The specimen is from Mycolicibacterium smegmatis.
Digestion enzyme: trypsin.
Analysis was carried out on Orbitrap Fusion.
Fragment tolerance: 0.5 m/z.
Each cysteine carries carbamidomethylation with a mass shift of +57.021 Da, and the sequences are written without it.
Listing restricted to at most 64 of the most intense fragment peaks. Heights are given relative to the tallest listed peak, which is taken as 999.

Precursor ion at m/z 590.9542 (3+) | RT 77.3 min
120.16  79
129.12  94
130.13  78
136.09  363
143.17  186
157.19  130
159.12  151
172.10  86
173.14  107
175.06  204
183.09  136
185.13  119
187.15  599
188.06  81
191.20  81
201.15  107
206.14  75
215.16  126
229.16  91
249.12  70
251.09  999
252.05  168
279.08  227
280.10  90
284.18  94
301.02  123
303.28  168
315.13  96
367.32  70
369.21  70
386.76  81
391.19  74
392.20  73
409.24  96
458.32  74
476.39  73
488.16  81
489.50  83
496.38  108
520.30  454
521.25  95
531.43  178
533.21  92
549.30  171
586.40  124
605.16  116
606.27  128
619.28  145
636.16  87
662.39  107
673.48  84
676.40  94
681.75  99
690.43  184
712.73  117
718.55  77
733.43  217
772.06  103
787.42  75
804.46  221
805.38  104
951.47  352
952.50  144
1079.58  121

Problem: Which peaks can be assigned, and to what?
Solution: 303.28 is y2, 549.30 is y4, 662.39 is y5, 733.43 is y6, 367.32 is y6^2, 804.46 is y7, 951.47 is y8, 476.39 is y8^2, 1079.58 is y9, 605.16 is y10^2, 690.43 is y12^2, 279.08 is b2, 129.12 is y1-H2O, 787.42 is y7-NH3, 488.16 is b4-H2O, 251.09 is a2, 120.16 is immonium F, 136.09 is immonium Y, 805.38 is y7 iso1, 952.50 is y8 iso1

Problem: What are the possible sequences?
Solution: DYINGEQFAALMDRK
Certainty: 0.99

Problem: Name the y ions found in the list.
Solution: y2, y4, y5, y6, y7, y8, y9, y10 and y12.

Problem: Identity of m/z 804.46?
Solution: m/z 804.46 is identified as y7, representing the last 7 residues (AALMDRK), charge 1+.